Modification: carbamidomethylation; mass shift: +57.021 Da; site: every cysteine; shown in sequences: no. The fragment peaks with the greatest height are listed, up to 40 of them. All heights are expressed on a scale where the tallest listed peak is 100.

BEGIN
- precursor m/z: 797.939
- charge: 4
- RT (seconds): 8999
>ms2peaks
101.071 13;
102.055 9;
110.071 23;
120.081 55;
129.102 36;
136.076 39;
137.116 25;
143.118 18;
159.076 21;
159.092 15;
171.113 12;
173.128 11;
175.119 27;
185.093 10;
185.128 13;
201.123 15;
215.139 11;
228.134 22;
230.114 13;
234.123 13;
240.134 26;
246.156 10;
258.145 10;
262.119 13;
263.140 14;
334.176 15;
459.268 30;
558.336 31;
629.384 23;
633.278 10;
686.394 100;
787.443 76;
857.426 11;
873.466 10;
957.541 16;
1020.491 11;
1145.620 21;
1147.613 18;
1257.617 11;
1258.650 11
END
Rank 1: GTVQTGVETSKAVLTGTKDAVSTGLTGAVNVAR (prob. 0.90)
Mods: none | Backbone bonds with an ion: 10 of 32 | Organism: Homo sapiens
Explained peaks: [(686.394, "y7"), (787.443, "y8"), (558.336, "y5"), (459.268, "y4"), (175.119, "y1"), (240.134, "b3-H2O"), (228.134, "VQ internal"), (1145.620, "y12"), (159.076, "b2"), (143.118, "AV-CO internal"), (957.541, "y10"), (201.123, "TV internal"), (101.071, "Q immonium"), (230.114, "QT internal"), (171.113, "AV internal"), (173.128, "TV-CO internal"), (215.139, "LT internal"), (258.145, "b3"), (246.156, "y2"), (102.055, "E immonium")]

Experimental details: The sample material stems from Homo sapiens. Experimental condition: material: breast tumour tissue (FFPE) spiked with super-SILAC mix. Digestion of the proteins employed trypsin. Fragmentation was done with HCD.